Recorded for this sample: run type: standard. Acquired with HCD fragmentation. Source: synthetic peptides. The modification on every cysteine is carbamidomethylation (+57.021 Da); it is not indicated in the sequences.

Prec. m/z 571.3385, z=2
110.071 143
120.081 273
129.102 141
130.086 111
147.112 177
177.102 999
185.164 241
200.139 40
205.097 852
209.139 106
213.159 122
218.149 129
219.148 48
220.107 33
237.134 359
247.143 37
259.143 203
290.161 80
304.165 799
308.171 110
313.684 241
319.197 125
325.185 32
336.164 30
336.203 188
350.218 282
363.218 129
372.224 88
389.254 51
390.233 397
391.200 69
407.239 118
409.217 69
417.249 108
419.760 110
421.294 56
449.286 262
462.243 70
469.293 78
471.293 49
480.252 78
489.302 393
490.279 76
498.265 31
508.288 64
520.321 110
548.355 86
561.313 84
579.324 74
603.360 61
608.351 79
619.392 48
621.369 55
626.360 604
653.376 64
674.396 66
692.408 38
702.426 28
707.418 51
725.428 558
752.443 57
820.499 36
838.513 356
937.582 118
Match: GFVIVHVATAK
ID confidence: almost certain
PTMs: none
Elemental formula: C54H88N14O13
Monoisotopic mass: 1140.6655 Da
Error: -2.7 ppm
Share of listed intensity explained: 86%
Identified fragments: 110.071 Imm-H, 120.081 Imm-F, 129.102 y1-H2O, 130.086 y1-NH3, 147.112 y1, 177.102 a2, 185.164 internal VI-CO, 200.139 y2-H2O, 205.097 b2, 209.139 internal VH-CO, 213.159 internal VI, 218.149 y2, 219.148 internal FV-CO, 237.134 internal VH, 247.143 internal FV, 304.165 b3, 308.171 internal HVA, 313.684 y6^2, 319.197 y3, 336.203 internal VHV, 350.218 internal IVH, 363.218 y7^2, 372.224 y4-H2O, 389.254 a4, 390.233 y4, 407.239 internal VHVA, 409.217 internal HVAT, 417.249 b4, 419.760 y8^2, 449.286 internal VIVH, 469.293 y9^2, 471.293 y5-H2O, 489.302 y5, 608.351 y6-H2O, 626.360 y6, 653.376 b6, 707.418 y7-H2O, 725.428 y7, 752.443 b7, 820.499 y8-H2O, 838.513 y8, 937.582 y9